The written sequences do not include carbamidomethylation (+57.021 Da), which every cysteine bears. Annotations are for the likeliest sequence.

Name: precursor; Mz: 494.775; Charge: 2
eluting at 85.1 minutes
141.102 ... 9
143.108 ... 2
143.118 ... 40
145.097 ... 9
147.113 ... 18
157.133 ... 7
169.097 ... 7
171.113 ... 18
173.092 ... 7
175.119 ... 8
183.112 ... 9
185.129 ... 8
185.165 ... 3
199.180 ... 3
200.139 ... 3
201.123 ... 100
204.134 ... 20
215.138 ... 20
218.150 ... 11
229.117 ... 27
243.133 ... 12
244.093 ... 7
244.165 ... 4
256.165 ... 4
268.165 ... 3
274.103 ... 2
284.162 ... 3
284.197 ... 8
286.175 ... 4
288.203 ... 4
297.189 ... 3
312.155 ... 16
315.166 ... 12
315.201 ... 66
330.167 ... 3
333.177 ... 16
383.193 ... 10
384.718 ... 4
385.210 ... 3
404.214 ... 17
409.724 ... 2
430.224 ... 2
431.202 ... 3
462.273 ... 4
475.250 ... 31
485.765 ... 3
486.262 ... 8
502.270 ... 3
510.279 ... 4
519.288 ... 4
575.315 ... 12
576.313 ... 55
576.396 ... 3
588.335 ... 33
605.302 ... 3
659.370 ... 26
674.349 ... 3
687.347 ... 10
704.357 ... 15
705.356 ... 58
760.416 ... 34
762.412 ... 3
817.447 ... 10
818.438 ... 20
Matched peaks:
141.102	int PA-28
143.118	a2
147.113	y1
169.097	int PA
171.113	b2
200.139	y2-18
201.123	y2-17
215.138	int IE-28
218.150	y2
243.133	int IE
244.093	int EGG
284.197	b3
297.189	y3-18
315.201	y3
409.724	y8^2
462.273	y4
486.262	prec-17^2
502.270	y5-17
519.288	y5
576.313	y6
674.349	b7
687.347	y7-18
705.356	y7
818.438	y8
Match: GLIEGGFPAK, confident, 99%
Modifications: none
Share of listed intensity explained: 56%
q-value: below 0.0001
From protein: Pyrroline-5-carboxylate reductase (proC, Q6MQK1)
Protein's organism: Bdellovibrio bacteriovorus
Measured neutral mass: 987.535 Da

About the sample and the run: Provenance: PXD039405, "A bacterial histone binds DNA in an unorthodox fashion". The sample: organism: Bdellovibrio bacteriovorus; material: cells; extract: whole cell extract; method: Q Exactive, HCD, 120 min gradient. Proteins were proteolysed with trypsin. Fragment ions were generated by HCD.